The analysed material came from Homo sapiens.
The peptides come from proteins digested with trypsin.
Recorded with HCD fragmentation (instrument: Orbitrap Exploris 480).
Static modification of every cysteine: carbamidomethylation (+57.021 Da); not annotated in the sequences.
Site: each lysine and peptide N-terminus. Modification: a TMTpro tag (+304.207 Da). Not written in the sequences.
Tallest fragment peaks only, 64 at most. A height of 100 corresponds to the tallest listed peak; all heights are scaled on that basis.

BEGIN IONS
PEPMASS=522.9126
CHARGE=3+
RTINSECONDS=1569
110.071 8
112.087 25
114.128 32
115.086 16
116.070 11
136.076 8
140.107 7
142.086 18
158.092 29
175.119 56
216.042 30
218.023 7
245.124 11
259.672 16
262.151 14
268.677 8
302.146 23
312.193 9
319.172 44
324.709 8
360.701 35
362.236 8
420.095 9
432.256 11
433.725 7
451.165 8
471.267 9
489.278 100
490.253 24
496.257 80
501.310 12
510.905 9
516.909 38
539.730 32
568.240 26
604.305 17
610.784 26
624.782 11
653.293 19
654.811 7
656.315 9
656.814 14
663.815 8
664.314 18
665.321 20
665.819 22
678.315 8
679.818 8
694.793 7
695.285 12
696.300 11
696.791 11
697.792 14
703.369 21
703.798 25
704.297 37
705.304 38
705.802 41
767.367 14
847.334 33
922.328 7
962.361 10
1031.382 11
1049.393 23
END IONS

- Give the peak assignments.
  y1 +R: 175.119
y2 +S: 262.151
y3 +G: 319.172
y4 +I: 432.256
y5 +G: 489.278
y6 +D: 604.305
y7 +Y[Phospho]: 847.334
y8 +D: 962.361
y9 +S: 1049.393
b1 +G: 362.236
b2^2+ +R: 259.672
b4^2+ +SD: 360.701
b6^2+ +Y[Phospho]D: 539.730
b7^2+ +G: 568.240
b8^2+ +I: 624.782
b9^2+ +G: 653.293
y1-NH3: 158.092
y2-NH3: 245.124
y3-NH3: 302.146
y5-H2O: 471.267
y9-H2O: 1031.382
b2-NH3: 501.310
b4-NH3: 703.369
precursor-H3PO4^3+: 490.253
precursor-H2O^3+: 516.909
imm(R-NH3): 112.087
imm(Y): 136.076
imm(Y(ph)): 216.042

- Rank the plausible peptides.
  GRSDY[Phospho]DGIGSR
Certainty: very strong

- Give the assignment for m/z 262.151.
  The peak at m/z 262.151 belongs to y2, i.e. the last 2 residues (SR), charge 1+.

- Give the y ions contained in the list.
  y1, y2, y3, y4, y5, y6, y7, y8 and y9.